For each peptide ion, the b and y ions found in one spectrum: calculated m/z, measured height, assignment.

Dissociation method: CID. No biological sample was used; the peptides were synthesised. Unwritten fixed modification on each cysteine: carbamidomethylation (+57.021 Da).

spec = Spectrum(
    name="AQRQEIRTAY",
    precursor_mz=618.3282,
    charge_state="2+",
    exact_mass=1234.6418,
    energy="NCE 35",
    data=[(182.08, 5.72, "y1"), (200.10, 8.61, "b2"), (253.12, 17.69, "y2"), (307.16, 0.78, "b5++"), (312.18, 2.13, "y5++"), (354.17, 5.70, "y3"), (356.20, 42.26, "b3"), (363.70, 2.22, "b6++"), (376.70, 2.53, "y6++"), (440.73, 3.45, "y7++"), (441.75, 64.60, "b7++"), (484.26, 60.50, "b4"), (492.27, 22.42, "b8++"), (510.27, 66.89, "y4"), (518.78, 24.08, "y8++"), (527.79, 45.53, "b9++"), (582.81, 9.74, "y9++"), (613.31, 31.45, "b5"), (623.35, 100.00, "y5"), (726.39, 33.37, "b6"), (752.39, 21.88, "y6"), (880.45, 52.25, "y7"), (882.49, 1.55, "b7"), (983.54, 0.12, "b8"), (1036.55, 1.05, "y8"), (1054.58, 1.82, "b9")]
)

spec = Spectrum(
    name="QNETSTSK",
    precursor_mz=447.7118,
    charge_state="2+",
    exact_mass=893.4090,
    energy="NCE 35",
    data=[(147.11, 21.15, "y1"), (234.14, 30.22, "y2"), (243.11, 4.65, "b2"), (262.14, 18.47, "y5++"), (335.19, 74.02, "y3"), (372.15, 16.86, "b3"), (422.22, 100.00, "y4"), (523.27, 75.05, "y5"), (652.31, 54.25, "y6"), (661.28, 3.93, "b6"), (766.36, 50.39, "y7")]
)

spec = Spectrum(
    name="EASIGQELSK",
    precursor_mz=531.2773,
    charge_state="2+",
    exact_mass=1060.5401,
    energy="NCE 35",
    data=[(201.09, 2.85, "b2"), (234.14, 13.48, "y2"), (288.12, 2.06, "b3"), (302.67, 0.03, "y5++"), (331.18, 0.29, "y6++"), (347.23, 6.35, "y3"), (387.72, 3.85, "y7++"), (401.20, 2.53, "b4"), (431.24, 15.58, "y8++"), (458.22, 1.35, "b5"), (466.76, 0.57, "y9++"), (476.27, 17.61, "y4"), (586.28, 0.99, "b6"), (604.33, 10.10, "y5"), (661.35, 100.00, "y6"), (715.33, 0.90, "b7"), (774.44, 9.42, "y7"), (828.41, 2.23, "b8"), (861.47, 13.22, "y8"), (915.44, 1.47, "b9"), (932.50, 0.21, "y9")]
)

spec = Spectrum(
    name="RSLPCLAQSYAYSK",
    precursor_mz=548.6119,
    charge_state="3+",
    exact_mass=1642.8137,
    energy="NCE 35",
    data=[(199.11, 0.36, "y3++"), (227.64, 0.83, "b4++"), (234.14, 9.06, "y2"), (244.14, 0.95, "b2"), (307.66, 10.41, "b5++"), (316.16, 0.92, "y5++"), (357.22, 10.69, "b3"), (359.67, 4.06, "y6++"), (364.20, 56.74, "b6++"), (397.21, 13.95, "y3"), (399.72, 100.00, "b7++"), (423.70, 22.16, "y7++"), (459.22, 20.42, "y8++"), (463.75, 28.15, "b8++"), (468.25, 13.96, "y4"), (507.26, 33.81, "b9++"), (515.76, 7.89, "y9++"), (588.80, 8.15, "b10++"), (595.78, 0.11, "y10++"), (614.31, 29.37, "b5"), (624.31, 24.28, "b11++"), (631.31, 38.01, "y5"), (644.31, 3.64, "y11++"), (705.85, 31.30, "b12++"), (718.34, 50.49, "y6"), (727.39, 39.84, "b6"), (749.36, 15.45, "b13++"), (798.43, 19.52, "b7"), (846.40, 65.43, "y7"), (917.44, 18.82, "y8"), (926.49, 2.29, "b8"), (1013.52, 1.52, "b9"), (1030.52, 3.41, "y9"), (1176.58, 0.07, "b10"), (1190.55, 0.22, "y10"), (1247.62, 0.32, "b11")]
)